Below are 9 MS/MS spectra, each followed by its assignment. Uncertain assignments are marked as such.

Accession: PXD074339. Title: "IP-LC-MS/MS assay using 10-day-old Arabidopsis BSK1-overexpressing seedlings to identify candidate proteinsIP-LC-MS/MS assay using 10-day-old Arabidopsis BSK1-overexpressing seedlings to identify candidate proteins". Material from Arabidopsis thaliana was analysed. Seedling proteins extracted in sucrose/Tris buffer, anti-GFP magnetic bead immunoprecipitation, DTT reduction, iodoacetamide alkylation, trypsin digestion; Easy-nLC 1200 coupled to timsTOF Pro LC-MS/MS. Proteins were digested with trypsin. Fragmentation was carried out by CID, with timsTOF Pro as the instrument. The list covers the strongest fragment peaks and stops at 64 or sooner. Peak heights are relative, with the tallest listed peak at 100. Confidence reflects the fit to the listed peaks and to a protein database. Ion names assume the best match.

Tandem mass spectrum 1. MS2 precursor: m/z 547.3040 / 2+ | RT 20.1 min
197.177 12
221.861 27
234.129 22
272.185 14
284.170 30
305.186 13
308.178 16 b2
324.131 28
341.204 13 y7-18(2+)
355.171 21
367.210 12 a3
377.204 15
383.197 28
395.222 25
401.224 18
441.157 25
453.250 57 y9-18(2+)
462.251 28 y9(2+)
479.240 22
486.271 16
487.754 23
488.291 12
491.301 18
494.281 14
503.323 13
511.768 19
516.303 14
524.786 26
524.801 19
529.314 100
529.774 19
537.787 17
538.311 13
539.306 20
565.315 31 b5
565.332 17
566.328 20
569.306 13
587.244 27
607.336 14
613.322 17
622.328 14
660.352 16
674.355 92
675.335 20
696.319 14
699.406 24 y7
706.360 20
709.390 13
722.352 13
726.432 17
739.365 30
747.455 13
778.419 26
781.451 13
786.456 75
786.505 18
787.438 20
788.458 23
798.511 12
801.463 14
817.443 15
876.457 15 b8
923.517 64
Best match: [Carbamidomethyl]-LHSAVPDVAK, 20%; alternatively LH[Carbamidomethyl]SAVPDVAK, 15%

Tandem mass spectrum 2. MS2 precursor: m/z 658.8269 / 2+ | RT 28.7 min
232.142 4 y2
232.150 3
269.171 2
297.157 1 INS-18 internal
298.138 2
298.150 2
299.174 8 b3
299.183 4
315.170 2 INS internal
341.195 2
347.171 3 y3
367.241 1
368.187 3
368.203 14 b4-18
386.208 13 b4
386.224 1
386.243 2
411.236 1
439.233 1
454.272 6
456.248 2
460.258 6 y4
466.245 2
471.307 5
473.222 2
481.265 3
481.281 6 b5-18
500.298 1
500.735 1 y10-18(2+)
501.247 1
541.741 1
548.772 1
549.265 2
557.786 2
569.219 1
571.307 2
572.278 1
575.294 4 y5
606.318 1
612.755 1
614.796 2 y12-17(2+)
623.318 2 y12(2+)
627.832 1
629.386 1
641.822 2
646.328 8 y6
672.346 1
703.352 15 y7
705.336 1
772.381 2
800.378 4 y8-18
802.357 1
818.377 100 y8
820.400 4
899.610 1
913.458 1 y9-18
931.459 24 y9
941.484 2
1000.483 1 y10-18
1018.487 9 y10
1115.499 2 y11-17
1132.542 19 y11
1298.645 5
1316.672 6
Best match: AINSLN[Deamidated]GADLDGR, 99%
PTMs: deamidation on N6 | Bonds covered: 11 of 12

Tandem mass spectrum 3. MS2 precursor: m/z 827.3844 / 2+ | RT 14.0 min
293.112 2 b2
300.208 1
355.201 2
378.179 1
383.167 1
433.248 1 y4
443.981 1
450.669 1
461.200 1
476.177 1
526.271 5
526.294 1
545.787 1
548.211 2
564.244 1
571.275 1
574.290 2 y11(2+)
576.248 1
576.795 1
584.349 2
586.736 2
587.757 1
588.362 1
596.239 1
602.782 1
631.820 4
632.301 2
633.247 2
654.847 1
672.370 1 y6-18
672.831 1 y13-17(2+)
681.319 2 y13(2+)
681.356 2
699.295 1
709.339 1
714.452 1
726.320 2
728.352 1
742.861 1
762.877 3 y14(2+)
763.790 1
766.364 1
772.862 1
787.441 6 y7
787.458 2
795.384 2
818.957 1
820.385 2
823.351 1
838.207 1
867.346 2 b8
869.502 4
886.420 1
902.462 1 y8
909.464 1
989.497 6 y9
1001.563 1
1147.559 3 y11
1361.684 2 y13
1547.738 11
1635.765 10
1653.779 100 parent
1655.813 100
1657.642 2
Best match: EYVDSASDPEKQTGK, 85%
PTMs: none | Bonds covered: 7 of 14

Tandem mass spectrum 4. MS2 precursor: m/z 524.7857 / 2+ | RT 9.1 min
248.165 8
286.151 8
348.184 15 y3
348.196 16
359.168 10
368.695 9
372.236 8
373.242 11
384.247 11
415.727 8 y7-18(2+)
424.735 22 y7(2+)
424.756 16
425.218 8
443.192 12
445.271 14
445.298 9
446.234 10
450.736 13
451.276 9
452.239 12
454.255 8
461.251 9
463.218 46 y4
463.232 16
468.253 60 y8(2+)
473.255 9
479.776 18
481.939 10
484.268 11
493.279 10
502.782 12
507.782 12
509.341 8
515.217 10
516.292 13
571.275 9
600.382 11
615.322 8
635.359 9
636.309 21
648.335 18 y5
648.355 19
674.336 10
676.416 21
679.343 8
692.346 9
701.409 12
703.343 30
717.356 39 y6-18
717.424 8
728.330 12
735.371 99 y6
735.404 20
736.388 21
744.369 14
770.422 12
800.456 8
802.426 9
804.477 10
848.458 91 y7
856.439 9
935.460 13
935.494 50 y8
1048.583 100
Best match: LSISK[Carbamidomethyl]DNSK, 75%

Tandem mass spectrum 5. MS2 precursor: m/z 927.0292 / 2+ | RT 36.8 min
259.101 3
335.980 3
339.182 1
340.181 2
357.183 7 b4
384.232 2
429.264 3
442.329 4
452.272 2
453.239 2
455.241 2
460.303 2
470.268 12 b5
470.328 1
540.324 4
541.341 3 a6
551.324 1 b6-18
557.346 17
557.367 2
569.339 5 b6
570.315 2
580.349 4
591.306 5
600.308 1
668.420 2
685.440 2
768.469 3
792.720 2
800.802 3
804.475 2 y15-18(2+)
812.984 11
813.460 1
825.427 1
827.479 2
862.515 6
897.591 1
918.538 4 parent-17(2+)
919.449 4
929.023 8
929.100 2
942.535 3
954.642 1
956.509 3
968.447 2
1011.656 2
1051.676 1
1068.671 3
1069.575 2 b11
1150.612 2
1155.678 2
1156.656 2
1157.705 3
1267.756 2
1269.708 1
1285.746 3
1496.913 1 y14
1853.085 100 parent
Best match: GAVELVAGRESAIAQIIR, 85%
PTMs: none | Bonds covered: 4 of 17

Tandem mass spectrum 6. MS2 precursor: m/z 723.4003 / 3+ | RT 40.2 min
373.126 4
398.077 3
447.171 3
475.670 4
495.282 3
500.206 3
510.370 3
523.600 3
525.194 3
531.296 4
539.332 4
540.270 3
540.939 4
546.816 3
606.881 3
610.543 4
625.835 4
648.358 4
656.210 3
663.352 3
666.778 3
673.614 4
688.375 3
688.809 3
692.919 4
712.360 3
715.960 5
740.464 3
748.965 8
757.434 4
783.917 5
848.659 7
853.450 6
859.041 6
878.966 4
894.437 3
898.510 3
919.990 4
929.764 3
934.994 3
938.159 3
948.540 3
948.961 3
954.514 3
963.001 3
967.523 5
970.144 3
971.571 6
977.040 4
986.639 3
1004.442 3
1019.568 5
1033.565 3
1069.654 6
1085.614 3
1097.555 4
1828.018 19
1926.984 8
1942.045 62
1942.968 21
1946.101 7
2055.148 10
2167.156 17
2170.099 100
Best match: unassigned

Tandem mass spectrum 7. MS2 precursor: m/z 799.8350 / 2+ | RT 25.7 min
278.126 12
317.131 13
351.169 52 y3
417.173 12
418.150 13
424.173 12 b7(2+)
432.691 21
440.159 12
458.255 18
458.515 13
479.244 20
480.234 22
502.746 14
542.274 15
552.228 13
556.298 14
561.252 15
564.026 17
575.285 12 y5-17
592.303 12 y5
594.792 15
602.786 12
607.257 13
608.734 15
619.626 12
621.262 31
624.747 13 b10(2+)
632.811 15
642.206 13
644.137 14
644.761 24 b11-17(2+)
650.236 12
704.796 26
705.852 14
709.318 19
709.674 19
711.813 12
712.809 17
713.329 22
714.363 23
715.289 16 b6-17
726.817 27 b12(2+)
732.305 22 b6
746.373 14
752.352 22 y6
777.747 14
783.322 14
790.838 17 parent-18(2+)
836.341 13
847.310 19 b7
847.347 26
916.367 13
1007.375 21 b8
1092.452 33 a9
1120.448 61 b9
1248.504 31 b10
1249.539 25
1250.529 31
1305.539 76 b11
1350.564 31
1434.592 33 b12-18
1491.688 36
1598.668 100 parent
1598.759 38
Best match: KEAENC[Carbamidomethyl]DC[Carbamidomethyl]LQGFQ, 98%
PTMs: carbamidomethylation on C6 and carbamidomethylation on C8 | Bonds covered: 7 of 12

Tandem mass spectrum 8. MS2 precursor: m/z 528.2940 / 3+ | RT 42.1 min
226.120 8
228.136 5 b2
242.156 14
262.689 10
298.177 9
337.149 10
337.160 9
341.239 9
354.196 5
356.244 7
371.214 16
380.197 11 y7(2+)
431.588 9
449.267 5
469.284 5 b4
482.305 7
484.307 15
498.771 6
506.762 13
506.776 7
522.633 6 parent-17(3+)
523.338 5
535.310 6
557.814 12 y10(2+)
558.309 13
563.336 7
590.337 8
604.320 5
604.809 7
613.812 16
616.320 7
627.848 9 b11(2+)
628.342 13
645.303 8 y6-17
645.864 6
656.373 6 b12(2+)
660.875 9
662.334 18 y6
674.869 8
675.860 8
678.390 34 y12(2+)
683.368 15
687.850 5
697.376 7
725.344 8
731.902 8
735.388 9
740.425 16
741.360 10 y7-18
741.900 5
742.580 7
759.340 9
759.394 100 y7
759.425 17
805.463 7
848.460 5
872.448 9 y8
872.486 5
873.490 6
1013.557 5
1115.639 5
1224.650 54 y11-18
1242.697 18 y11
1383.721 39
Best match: NLLQGK[Carbamidomethyl]IPEGFGPR, 40%

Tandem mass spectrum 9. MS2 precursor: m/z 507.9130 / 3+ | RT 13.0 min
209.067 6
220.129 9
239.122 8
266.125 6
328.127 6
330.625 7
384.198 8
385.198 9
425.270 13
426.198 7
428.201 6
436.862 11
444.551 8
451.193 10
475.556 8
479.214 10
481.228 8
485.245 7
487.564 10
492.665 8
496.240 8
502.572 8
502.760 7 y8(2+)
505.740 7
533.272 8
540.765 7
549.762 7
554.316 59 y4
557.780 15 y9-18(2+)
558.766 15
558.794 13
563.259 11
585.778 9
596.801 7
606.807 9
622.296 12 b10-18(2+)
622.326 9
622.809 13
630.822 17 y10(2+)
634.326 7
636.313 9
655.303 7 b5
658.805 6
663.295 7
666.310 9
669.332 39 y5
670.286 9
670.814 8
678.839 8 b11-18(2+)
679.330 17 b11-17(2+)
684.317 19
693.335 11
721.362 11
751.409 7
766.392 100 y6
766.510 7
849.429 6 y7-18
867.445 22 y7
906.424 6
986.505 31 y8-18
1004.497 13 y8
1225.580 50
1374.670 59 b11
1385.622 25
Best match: FNQQHTPDHRLE, 90%
PTMs: none | Bonds covered: 7 of 11